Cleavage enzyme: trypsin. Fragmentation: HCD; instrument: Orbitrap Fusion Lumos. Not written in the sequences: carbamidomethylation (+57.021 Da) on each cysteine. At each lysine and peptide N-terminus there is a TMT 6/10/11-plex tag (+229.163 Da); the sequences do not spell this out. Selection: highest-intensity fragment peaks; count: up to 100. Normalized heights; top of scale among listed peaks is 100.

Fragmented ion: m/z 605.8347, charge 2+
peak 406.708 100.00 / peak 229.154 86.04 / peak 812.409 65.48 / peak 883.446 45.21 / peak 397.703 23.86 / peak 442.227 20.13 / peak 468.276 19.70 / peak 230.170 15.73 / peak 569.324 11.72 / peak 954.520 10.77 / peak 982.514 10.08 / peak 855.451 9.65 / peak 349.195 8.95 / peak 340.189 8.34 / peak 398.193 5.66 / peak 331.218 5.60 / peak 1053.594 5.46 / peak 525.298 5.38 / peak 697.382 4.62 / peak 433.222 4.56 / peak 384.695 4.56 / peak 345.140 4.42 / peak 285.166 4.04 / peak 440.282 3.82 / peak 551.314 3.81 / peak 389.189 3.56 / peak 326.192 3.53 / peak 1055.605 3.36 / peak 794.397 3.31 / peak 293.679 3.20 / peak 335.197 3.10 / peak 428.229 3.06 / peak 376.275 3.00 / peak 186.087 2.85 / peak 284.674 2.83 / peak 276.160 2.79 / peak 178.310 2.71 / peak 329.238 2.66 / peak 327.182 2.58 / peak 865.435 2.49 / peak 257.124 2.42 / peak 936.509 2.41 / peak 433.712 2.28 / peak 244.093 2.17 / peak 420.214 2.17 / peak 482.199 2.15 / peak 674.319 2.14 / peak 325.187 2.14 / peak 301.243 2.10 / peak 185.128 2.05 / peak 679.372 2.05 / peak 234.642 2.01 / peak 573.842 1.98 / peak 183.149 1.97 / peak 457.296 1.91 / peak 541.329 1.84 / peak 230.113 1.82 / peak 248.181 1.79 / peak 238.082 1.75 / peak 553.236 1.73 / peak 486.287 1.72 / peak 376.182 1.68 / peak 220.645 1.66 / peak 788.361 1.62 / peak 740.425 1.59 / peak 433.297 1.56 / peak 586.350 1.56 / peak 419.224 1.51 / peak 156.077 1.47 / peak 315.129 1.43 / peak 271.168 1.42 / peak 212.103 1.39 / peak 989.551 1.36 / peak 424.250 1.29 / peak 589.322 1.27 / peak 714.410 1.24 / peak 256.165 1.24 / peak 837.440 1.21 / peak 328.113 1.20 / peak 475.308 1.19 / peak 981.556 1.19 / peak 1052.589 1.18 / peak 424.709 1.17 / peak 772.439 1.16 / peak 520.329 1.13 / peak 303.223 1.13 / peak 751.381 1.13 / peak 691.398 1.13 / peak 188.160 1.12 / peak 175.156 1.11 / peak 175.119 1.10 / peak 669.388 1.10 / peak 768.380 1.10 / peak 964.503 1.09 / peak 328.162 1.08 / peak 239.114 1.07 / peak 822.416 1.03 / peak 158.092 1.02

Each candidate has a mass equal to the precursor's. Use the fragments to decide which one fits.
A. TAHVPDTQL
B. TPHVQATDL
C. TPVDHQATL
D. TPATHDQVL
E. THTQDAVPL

It's E: THTQDAVPL.

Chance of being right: 99%
Labelled peaks: y2 229.154, b1 331.218, b2 468.276, b3 569.324, b4 697.382, b4^2 349.195, b5 812.409, b5^2 406.708, b6 883.446, b6^2 442.227, b7 982.514, b3-H2O 551.314, b4-H2O 679.372, b4-H2O^2 340.189, b5-H2O 794.397, b5-H2O^2 397.703, b5-NH3^2 398.193, b6-H2O 865.435, b6-H2O^2 433.222, b6-NH3^2 433.712, b7-H2O 964.503, a1 303.223, a2 440.282, a3 541.329, a4 669.388, a6 855.451, a7 954.520, TQ-H2O internal 212.103, TQ internal 230.113, HT internal 239.114, QD internal 244.093, QDA internal 315.129, TQD internal 345.140, HTQD internal 482.199, tag ion 230.170